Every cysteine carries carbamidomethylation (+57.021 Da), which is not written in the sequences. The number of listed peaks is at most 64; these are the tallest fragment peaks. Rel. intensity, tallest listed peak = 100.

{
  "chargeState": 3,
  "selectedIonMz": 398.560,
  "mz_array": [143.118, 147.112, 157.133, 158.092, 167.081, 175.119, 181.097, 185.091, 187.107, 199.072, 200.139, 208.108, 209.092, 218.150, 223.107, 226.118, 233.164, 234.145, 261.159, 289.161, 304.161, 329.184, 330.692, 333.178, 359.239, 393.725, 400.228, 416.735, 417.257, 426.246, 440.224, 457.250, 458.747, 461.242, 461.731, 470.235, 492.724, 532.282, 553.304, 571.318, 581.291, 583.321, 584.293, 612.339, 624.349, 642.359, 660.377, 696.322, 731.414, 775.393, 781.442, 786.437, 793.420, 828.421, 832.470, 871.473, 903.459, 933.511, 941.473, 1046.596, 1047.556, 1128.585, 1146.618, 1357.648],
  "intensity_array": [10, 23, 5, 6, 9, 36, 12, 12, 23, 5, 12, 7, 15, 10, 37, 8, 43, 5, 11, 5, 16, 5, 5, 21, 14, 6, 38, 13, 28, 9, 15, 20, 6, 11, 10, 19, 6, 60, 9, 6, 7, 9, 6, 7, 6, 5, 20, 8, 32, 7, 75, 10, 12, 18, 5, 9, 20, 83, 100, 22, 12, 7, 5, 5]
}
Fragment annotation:
175.119  y1
289.161  y2
417.257  y3
532.282  y4
660.377  y5
330.692  y5++
731.414  y6
832.470  y7
416.735  y7++
933.511  y8
1046.596  y9
261.159  b2
158.092  y1-NH3
400.228  y3-NH3
458.747  y8-NH3++
233.164  a2
Match: FLTTAKDKNR - 0.99
Mods: none; Molecular formula: C52H88N16O16; Monoisotopic mass: 1192.6564 Da; Matched intensity: 38%; Observed mass: 1192.658 Da; Residues the ladder does not order: none

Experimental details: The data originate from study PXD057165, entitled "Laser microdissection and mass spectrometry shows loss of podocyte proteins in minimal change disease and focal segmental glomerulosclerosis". The analysed material came from Homo sapiens. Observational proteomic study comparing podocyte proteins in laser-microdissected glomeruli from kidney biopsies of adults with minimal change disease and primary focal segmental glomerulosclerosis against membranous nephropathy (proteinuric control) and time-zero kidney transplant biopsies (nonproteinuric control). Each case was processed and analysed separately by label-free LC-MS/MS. The sample: material: kidney glomeruli (laser-microdissected, FFPE biopsy); clinical group: membranous nephropathy. Digestion of the proteins employed trypsin. Acquisition was done on Q Exactive.